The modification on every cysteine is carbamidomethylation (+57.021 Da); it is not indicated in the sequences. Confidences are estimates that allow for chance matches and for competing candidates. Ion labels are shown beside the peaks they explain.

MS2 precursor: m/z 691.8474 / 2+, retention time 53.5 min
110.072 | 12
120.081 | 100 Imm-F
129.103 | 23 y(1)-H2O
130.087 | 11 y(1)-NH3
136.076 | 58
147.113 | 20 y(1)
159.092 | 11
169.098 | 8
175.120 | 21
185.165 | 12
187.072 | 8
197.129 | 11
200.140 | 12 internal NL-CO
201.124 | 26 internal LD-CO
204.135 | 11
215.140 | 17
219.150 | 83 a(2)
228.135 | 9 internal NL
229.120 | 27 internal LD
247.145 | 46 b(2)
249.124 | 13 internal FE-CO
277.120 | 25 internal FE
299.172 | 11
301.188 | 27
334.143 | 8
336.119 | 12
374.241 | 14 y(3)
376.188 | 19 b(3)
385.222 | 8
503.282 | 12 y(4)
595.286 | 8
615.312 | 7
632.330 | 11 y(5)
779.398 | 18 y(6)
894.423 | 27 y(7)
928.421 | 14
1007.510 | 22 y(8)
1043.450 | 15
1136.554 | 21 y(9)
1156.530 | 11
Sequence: VFELDFEENLK
How sure: very strong
Competing matches: none
PTMs: none | Molecular formula: C64H95N13O21 | Calculated monoisotopic mass: 1381.6765 Da | Intensity explained: 65% | Bonds covered: 8 of 10 | Neutral mass: 1381.680 Da | Order not shown by the fragments: V1-F2, N9-L10

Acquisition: enzyme=trypsin. Instrument: Q Exactive HF-X, HCD.